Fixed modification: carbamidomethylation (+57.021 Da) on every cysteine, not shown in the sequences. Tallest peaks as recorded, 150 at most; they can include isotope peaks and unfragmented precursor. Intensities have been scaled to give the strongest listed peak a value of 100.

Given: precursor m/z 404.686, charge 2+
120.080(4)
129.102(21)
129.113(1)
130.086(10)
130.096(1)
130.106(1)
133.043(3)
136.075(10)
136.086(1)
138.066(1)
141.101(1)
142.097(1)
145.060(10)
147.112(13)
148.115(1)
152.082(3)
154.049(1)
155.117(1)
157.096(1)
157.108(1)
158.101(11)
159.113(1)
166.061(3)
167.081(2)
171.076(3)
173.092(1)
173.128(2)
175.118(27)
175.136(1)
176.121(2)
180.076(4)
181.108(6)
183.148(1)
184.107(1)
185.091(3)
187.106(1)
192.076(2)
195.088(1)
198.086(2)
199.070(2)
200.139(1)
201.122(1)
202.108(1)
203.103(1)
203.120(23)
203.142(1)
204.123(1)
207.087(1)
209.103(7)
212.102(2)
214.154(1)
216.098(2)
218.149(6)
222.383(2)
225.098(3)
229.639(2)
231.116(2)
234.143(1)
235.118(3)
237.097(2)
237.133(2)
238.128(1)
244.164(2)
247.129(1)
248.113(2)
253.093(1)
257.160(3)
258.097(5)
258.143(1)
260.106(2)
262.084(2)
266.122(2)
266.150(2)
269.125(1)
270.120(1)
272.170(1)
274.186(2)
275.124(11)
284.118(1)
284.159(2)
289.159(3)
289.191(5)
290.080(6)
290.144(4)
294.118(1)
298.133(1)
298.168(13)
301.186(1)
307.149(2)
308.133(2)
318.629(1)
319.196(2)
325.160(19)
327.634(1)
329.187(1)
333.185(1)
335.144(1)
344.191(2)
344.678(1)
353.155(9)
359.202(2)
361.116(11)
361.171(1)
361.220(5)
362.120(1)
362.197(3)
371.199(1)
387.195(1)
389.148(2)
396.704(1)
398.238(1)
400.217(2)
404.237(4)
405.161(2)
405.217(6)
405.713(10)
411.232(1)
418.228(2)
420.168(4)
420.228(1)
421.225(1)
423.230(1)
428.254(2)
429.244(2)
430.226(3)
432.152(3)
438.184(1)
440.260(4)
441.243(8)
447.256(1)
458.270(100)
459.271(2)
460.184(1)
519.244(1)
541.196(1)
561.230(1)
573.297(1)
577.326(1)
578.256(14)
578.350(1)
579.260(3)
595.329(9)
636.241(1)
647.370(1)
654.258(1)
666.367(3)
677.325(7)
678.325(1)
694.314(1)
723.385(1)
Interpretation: MVCEAAK
Probability correct: 0.99
Formula: C32H57N9O11S2
Theoretical neutral mass: 807.3619 Da
Matched intensity: 19%
Cleavages seen: 5 of 6
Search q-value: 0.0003
From protein: Nucleolar pre-ribosomal-associated protein 1 (Urb1, Q571H0)
Species: Mus musculus
What each peak is: 129.10 y1-H2O; 130.09 y1-NH3; 133.04 immonium C(cam); 147.11 y1; 148.12 y1 isotope; 200.14 y2-H2O; 201.12 y2-NH3; 203.12 a2; 204.12 a2 isotope; 218.15 y2; 231.12 b2; 400.22 y4-H2O; 418.23 y4; 561.23 y5-NH3; 578.26 y5; 579.26 y5 isotope; 677.33 y6; 678.33 y6 isotope

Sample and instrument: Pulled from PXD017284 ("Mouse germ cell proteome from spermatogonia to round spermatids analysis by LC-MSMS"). Sample origin: Mus musculus. Sample conditions: material: male germ cells; fraction: fraction 1. The enzyme used for digestion was trypsin. Fragment spectra were generated by HCD and measured on Q Exactive HF.